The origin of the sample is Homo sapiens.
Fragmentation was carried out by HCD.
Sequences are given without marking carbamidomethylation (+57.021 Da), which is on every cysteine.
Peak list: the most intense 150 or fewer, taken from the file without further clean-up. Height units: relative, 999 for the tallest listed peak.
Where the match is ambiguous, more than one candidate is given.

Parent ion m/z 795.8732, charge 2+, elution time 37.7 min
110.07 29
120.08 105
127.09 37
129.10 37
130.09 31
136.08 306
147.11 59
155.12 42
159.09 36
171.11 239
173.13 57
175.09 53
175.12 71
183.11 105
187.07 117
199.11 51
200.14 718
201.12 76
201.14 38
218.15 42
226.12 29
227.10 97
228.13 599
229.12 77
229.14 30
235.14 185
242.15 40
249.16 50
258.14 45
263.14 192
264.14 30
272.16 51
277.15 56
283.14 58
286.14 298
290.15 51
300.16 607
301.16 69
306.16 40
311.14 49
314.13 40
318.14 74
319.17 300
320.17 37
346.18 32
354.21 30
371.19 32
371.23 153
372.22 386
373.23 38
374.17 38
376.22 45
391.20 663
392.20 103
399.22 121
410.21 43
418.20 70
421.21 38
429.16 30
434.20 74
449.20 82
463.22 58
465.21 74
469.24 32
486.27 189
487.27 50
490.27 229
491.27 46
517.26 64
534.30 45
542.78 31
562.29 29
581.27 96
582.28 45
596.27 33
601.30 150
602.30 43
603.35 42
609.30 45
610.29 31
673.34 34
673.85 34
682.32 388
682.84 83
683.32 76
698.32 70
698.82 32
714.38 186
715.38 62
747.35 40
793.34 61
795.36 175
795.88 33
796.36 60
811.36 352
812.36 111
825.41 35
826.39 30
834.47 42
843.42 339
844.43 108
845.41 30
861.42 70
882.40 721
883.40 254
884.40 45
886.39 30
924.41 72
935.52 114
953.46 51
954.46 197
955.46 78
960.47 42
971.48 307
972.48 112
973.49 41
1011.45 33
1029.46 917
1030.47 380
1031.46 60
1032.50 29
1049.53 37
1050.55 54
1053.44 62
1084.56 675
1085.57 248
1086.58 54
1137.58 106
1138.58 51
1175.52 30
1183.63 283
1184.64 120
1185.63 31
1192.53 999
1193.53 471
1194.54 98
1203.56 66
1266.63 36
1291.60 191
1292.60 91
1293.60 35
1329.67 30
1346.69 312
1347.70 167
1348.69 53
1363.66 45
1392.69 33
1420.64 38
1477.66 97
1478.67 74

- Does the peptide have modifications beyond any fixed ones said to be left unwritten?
  No, none to report.

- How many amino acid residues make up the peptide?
  Length: 14 residues.

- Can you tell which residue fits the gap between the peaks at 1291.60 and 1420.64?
  The gap equals 129.04 and corresponds to glutamate (E), which has a residue mass of 129.04.

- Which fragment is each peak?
  175.12: y1 +R, 319.17: y3 +SG, 434.20: y4 +D, 581.27: y5 +F, 811.36: y7 +ET, 882.40: y8 +A, 1029.46: y9 +F, 1192.53: y10 +Y, 1291.60: y11 +V, 1420.64: y12 +E, 1477.66: y13 +G, 171.11: b2 +IG, 300.16: b3 +E, 399.22: b4 +V, 562.29: b5 +Y, 793.34: y7-H2O, 1011.45: y9-H2O, 272.16: a3, 371.23: a4, 795.88: parent++, 286.14: internal GEV, 410.21: internal VYF, 449.20: internal GEVY, 120.08: Imm-F, 136.08: Imm-Y, 301.16: b3 isotope, 320.17: y3 isotope, 582.28: y5 isotope, 812.36: y7 isotope, 883.40: y8 isotope, 884.40: y8 2nd isotope, 1030.47: y9 isotope, 1031.46: y9 2nd isotope, 1193.53: y10 isotope, 1194.54: y10 2nd isotope, 1292.60: y11 isotope, 1293.60: y11 2nd isotope, 1478.67: y13 isotope

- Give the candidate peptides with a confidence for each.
  IGEVYFAETFDSGR 99%

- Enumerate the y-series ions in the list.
  y1, y3, y4, y5, y7, y8, y9, y10, y11, y12 and y13.

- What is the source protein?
  Calmegin (CLGN, O14967), residues 57 to 70.

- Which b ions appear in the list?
  b2, b3, b4 and b5.